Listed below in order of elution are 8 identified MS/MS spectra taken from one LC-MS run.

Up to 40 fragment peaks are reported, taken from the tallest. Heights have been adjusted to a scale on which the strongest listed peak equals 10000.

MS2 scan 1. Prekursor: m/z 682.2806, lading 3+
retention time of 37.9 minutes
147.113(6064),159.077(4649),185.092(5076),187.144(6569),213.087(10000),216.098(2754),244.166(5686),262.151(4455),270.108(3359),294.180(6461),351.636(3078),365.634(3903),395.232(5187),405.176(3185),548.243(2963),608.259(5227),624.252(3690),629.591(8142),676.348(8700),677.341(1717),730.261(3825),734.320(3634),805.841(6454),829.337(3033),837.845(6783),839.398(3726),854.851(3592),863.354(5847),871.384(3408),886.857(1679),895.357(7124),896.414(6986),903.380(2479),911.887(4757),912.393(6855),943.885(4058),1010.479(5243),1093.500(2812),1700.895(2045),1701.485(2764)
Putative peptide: GTPDGYC(cam)HM(ox)NGYGSHTFK (prob. 0.99)
Species: Drosophila melanogaster | Measured neutral mass: 2043.820 Da
Assigned peaks:
mz,ion
147.113,y1
159.077,b2
270.108,int. PDG
294.180,y2
395.232,y3
629.591,y16+++
676.348,y6
730.261,int. PDGYC(cam)H
805.841,y14-CH4SO++
829.337,y14-NH3++
837.845,y14++
839.398,y7
863.354,y15-CH4SO++
886.857,y15-NH3++
895.357,y15++
896.414,y8
911.887,y16-CH4SO++
912.393,y16-CH4SO++ 13C
943.885,y16++
1010.479,y9
1093.500,y10-CH4SO

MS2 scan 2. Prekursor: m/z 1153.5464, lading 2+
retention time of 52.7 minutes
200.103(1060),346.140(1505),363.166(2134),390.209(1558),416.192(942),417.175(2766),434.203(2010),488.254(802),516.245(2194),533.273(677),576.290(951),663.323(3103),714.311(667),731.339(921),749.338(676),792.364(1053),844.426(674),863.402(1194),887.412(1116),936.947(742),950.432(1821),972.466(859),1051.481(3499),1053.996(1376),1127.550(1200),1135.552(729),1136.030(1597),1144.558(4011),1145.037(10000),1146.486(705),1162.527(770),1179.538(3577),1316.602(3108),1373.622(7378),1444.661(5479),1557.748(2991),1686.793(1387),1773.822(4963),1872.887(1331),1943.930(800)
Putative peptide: QAYAVSELAGHQTSAESWGTGR (prob. 0.99)
Measured neutral mass: 2305.078 Da
Assigned peaks:
mz,ion
200.103,b2
346.140,b3-NH3
363.166,b3
390.209,y4
416.192,b4-H2O
417.175,b4-NH3
434.203,b4
516.245,b5-NH3
533.273,b5
576.290,y5
663.323,y6
731.339,b7-H2O
792.364,y7
844.426,b8-H2O
863.402,y8
887.412,y17++
936.947,y18++
950.432,y9
972.466,y19++
1051.481,y10
1053.996,y20++
1127.550,b11
1145.037,precursor-NH3++
1179.538,y11
1316.602,y12
1373.622,y13
1444.661,y14
1557.748,y15
1686.793,y16
1773.822,y17
1872.887,y18
1943.930,y19

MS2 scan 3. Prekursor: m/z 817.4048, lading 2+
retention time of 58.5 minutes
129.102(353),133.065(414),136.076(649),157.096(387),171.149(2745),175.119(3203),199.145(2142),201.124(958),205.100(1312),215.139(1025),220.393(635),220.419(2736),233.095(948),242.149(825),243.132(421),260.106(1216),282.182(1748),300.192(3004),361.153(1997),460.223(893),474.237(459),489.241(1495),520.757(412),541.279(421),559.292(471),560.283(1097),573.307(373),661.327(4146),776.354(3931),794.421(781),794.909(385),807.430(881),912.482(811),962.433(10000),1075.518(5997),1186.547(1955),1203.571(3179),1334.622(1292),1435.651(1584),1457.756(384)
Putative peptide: VVTMQIWDTAGQER (prob. 0.99)
Species: Drosophila melanogaster | Measured neutral mass: 1632.795 Da
Assigned peaks:
mz,ion
171.149,a2
175.119,y1
199.145,b2
201.124,int. VT
205.100,int. TM-CO
233.095,int. TM
242.149,int. QI
260.106,int. MQ
282.182,b3-H2O
300.192,b3
361.153,int. TMQ
460.223,int. VTMQ
474.237,int. TMQI
489.241,y4
541.279,b5-H2O
559.292,b5
560.283,y5
661.327,y6
776.354,y7
962.433,y8
1075.518,y9
1186.547,y10-NH3
1203.571,y10
1334.622,y11

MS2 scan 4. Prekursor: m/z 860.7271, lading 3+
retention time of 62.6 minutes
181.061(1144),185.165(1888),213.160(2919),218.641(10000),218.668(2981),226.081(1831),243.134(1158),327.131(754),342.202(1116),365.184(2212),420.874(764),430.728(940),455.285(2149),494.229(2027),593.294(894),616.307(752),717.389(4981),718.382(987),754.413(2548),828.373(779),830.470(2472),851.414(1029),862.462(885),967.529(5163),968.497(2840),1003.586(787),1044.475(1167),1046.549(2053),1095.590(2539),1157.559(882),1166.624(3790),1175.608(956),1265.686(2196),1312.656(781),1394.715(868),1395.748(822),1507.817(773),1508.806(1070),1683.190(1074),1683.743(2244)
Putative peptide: QNTDGEYAM(ox)LEHESVPGIVESMK (prob. 0.90)
Species: Drosophila melanogaster | Measured neutral mass: 2579.159 Da
Assigned peaks:
mz,ion
226.081,b2-NH3
327.131,b3-NH3
365.184,y3
430.728,y8++
494.229,y4
593.294,y5
851.414,y15++
1046.549,y10
1175.608,y11
1312.656,y12

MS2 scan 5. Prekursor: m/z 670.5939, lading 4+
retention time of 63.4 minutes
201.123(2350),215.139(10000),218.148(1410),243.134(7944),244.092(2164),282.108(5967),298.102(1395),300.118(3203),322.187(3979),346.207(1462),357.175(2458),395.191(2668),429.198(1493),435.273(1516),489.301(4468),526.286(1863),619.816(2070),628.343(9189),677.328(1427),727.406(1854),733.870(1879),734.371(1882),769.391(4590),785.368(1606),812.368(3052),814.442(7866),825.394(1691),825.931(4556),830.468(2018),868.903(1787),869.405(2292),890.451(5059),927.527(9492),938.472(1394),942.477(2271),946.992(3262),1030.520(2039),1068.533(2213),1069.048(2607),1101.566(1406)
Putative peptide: ALHIMDSGIGM(ox)THQDLINNLGTIAK (prob. 0.90)
Measured neutral mass: 2678.346 Da
Assigned peaks:
mz,ion
201.123,y2-NH3
218.148,y2
322.187,b3
435.273,b4
489.301,y5
812.368,b15++
825.394,b8
830.468,y8
868.903,b16++
869.405,b16++ 13C
938.472,b9

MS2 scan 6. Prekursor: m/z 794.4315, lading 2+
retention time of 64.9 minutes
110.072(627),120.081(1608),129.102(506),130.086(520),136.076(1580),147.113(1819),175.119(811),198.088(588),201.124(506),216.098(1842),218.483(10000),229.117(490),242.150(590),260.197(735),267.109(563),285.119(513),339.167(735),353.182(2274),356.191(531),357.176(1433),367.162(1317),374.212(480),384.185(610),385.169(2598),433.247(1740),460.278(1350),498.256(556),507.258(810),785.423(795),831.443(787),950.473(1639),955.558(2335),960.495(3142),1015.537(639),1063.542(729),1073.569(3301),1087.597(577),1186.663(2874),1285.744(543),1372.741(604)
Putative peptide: QSSVLIEEEIAEIK (prob. 0.99)
Species: Drosophila melanogaster | Measured neutral mass: 1586.848 Da
Assigned peaks:
mz,ion
129.102,y1-H2O
130.086,y1-NH3
147.113,y1
198.088,b2-H2O
216.098,b2
260.197,y2
285.119,b3-H2O
384.185,b4-H2O
385.169,b4-NH3
460.278,y4
498.256,b5-NH3
785.423,precursor-H2O++
831.443,y7
960.495,y8
1073.569,y9
1186.663,y10
1285.744,y11
1372.741,y12

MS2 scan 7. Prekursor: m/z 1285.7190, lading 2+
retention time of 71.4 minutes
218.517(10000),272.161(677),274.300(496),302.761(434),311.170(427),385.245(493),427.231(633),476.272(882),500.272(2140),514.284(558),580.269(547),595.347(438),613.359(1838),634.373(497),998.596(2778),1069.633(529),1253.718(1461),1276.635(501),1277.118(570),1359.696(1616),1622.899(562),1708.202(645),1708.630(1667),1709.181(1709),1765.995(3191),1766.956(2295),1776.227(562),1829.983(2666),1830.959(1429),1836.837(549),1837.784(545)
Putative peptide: VETGLLKPGM(ox)VVNFAPVNLVTEVK (prob. 0.90)
Species: Drosophila melanogaster | Measured neutral mass: 2569.423 Da
Assigned peaks:
mz,ion
272.161,int. TGL
311.170,int. PVN
385.245,int. TGLL
476.272,y4
500.272,b5
595.347,b6-H2O
613.359,b6
998.596,y9
1069.633,y10
1253.718,precursor-CH4SO++
1765.995,y17-CH4SO
1829.983,y17

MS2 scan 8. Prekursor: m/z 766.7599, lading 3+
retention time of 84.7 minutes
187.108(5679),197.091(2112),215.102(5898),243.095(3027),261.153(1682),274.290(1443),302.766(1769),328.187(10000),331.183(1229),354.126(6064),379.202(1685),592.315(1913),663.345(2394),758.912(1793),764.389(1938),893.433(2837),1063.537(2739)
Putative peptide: DVLLVDVAPLSLGIETAGGVMTK (prob. 0.90)
Measured neutral mass: 2297.258 Da
Assigned peaks:
mz,ion
187.108,a2
197.091,b2-H2O
215.102,b2
328.187,b3
379.202,y3
592.315,y6
663.345,y7
764.389,y8
893.433,y9
1063.537,y11

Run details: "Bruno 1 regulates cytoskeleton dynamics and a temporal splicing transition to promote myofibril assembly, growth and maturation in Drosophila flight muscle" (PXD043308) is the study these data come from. Organism(s): Drosophila melanogaster. The study examines how the CELF family RNA-binding protein Bruno 1 (Bru1) controls myofibril assembly, growth and maturation and a developmental splicing transition in Drosophila indirect flight muscle. Whole-proteome label-free mass spectrometry compared control (w1118) and bru1 mutant (bru1M2) flight muscle at 72 h after puparium formation and in 1-day adults, with 4 biological replicates per genotype, alongside mRNA-Seq. Recorded for this sample: material: flight muscle. The digestion used trypsin. MS/MS on Q Exactive HF, fragmentation by HCD.